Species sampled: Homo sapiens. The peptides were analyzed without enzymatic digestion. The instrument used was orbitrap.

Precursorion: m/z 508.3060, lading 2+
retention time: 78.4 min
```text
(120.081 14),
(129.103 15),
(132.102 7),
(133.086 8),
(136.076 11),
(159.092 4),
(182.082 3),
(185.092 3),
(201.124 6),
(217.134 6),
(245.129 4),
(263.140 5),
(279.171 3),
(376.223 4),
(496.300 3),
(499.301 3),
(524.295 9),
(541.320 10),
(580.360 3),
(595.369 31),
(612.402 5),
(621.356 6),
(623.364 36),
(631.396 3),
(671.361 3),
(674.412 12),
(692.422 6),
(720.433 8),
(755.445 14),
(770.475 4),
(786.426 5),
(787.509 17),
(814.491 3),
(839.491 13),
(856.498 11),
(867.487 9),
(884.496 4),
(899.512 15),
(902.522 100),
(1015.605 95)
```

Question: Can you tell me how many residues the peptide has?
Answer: Peptide length = 8 residues.

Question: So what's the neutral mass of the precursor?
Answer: First m/z − 1.00728, then × 2: 1014.597 Da.

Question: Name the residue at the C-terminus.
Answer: L/I (leucine or isoleucine).

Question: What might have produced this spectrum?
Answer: VERRVPFI
Confidence: 0.99
Other contenders: none close

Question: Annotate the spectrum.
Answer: 1015.605 [p], 623.364 [b5-NH3], 787.509 [y6], 899.512 [y7-NH3], 120.081 [immonium F], 541.320 [b4], 524.295 [b4-NH3], 867.487 [b7-NH3], 132.102 [y1], 201.124 [a2], 770.475 [y6-NH3], 376.223 [y3], 499.301 [p-H2O^2], 631.396 [y5], 279.171 [y2]